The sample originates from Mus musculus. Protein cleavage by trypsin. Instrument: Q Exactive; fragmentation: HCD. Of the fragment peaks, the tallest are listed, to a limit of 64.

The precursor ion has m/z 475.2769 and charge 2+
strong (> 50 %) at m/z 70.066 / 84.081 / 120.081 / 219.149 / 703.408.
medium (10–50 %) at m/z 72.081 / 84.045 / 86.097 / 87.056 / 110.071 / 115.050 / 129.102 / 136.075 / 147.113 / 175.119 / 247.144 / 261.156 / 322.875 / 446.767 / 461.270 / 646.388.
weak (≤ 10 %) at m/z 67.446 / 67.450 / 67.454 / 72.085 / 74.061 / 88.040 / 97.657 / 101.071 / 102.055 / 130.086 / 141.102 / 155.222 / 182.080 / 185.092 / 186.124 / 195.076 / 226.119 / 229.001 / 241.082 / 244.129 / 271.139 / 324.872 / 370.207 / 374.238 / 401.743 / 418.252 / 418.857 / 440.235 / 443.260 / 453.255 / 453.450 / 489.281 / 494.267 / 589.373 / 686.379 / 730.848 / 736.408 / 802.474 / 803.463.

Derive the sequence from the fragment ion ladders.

The precursor's neutral mass is 948.539 Da, given m/z 475.2769 and charge 2+.

y series, C-terminal end first, starting from the mass of water plus a proton (19.018):
y1 147.113: +128.095 = K
y2 261.156: +114.043 = N
y3 374.238: +113.082 = L/I
y4 461.270: +87.032 = S
y 703.408: +242.138 = a gap that could be E + L/I, or K + N
y 802.474: +99.066 = V
Gap from the last y ion to MH+: 147.07 = F

b ions: N-terminus first, starting mass one proton (1.007):
b2 247.144: +246.137 = a gap that could be F + V
b 489.281: +242.137 = a gap that could be E + L/I, or K + N

That gives FV[242.137 Da]SLNK; these steps do not settle the rest. L stands for leucine or isoleucine, which have the same mass.

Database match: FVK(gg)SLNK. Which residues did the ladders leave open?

Gap 242.137 -> K(gg) (242.138)
Calculated mass 948.539 Da; observed 948.539 Da.

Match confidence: confident
Identified fragments: 120.081 is immonium F, 219.149 is a2, 84.081 is immonium K-NH3, 703.408 is y5, 72.081 is immonium V, 129.102 is y1-H2O, 86.097 is immonium L/I, 461.270 is y4, 147.113 is y1, 87.056 is immonium N, 247.144 is b2, 261.156 is y2, 401.743 is y6 2+, 130.086 is y1-NH3, 802.474 is y6, 443.260 is y4-H2O, 489.281 is b3, 374.238 is y3, 244.129 is y2-NH3, 686.379 is y5-NH3